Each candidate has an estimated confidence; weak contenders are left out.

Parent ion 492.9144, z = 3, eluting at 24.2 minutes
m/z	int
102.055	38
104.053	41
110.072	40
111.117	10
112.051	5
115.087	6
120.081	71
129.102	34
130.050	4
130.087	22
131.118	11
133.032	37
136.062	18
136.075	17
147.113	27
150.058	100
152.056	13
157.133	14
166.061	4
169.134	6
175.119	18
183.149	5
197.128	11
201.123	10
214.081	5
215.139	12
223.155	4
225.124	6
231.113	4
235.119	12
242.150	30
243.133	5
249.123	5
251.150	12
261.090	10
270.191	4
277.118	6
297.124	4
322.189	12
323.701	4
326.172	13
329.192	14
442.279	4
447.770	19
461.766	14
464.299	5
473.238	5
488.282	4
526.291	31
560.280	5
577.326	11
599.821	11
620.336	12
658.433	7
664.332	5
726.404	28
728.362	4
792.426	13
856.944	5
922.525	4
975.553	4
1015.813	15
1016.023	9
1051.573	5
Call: LQLHPHPVEFEM
How sure: 99%
Chemical formula: C68H101N17O18S
Share of listed intensity explained: 54%
Organism: Caulobacter vibrioides
Peptide ends: one end was not made by the enzyme
Stretches of unproven order: L1-Q2, L3-H6, P7-V8
Fragment matches:
150.058  y1
242.150  b2
726.404  b6
922.525  b8
461.766  b8++
1051.573  b9
526.291  b9++
599.821  b10++
261.090  y2-H2O
225.124  b2-NH3
169.134  internal PV-CO
197.128  internal PV
223.155  internal LH-CO
235.119  internal HP
249.123  internal EF-CO
251.150  internal LH
277.118  internal EF
326.172  internal PVE
473.238  internal PVEF
560.280  internal PHPVE
102.055  immonium E
104.053  immonium M
110.072  immonium H
120.081  immonium F

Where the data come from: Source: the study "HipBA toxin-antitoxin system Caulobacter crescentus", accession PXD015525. Sample from Caulobacter vibrioides NA1000. Sample conditions: strain: NA1000; material: cells; genotype: wild type; time: exponential phase; medium: PYE; extract: SCX fraction, IMAC phosphopeptide enrichment. Proteins were cut into peptides with trypsin. Fragmentation was carried out by HCD, with Q Exactive as the instrument.